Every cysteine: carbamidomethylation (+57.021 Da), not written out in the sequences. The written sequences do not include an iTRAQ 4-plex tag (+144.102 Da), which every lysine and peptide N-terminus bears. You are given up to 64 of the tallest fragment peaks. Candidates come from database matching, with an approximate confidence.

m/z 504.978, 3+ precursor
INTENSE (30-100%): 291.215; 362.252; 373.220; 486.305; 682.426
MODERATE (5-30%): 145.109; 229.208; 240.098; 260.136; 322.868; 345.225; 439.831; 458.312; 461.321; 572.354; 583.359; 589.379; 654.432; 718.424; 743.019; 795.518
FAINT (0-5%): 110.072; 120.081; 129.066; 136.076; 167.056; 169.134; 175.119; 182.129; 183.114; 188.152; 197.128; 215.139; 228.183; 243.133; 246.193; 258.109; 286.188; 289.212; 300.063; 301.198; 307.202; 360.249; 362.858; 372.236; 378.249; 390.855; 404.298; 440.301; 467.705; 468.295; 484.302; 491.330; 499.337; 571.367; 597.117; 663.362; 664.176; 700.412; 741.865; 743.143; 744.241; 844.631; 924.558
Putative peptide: DLLPVLEQVAK (almost certain)
PTMs: only the fixed ones
Calculated mass: 1511.9167 Da
Share of listed intensity explained: 78%
Bond coverage: 10 of 10
Observed mass: 1511.912 Da
Peak assignments:
- tag ion, 145.11
- internal-PV-CO, 169.13
- internal-PV, 197.13
- internal-LE-CO, 215.14
- internal-EQ-H2O, 240.10
- internal-LE, 243.13
- internal-EQ, 258.11
- b1, 260.14
- y1, 291.22
- a2, 345.23
- y2, 362.25
- b2, 373.22
- a3, 458.31
- y3, 461.32
- b3-H2O, 468.30
- b3, 486.31
- y4-H2O, 571.37
- y4-NH3, 572.35
- b4, 583.36
- y4, 589.38
- a5, 654.43
- b5, 682.43
- y5-H2O, 700.41
- y5, 718.42
- b6, 795.52
- b7, 924.56

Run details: The sample was prepared from Neisseria gonorrhoeae. Sample conditions: material: cells; medium: GC agar; time: 20 h growth; extract: whole-cell lysate, tryptic peptides; itraq channels: reference strain ATCC 49226 (114) and three cephalosporin-resistant clinical isolates (115, 116, 117). Cleaved with trypsin. Data acquired on Q Exactive.